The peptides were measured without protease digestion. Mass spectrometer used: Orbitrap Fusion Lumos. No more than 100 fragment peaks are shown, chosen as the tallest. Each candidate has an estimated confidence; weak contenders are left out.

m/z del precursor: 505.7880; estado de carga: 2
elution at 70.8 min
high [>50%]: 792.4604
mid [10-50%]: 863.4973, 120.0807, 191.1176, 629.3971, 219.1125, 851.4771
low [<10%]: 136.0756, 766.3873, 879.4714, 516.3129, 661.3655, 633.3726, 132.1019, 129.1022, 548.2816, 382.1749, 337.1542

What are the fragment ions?
y6 = 792.46, y7 = 863.50, F immonium = 120.08, a2 = 191.12, y5 = 629.40, b2 = 219.11, a7 = 851.48, Y immonium = 136.08, b6 = 766.39, b7 = 879.47, y4 = 516.31, y1 = 132.10, int. YLRD = 548.28, b3 = 382.17

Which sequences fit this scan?
FAYLRDLL [firm]

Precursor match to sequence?
Calculated m/z: 505.7871; error: +1.8 ppm.

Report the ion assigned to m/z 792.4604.
m/z 792.4604 is y6: the last 6 residues (YLRDLL), charge 1+.

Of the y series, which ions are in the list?
y1, y4, y5, y6 and y7.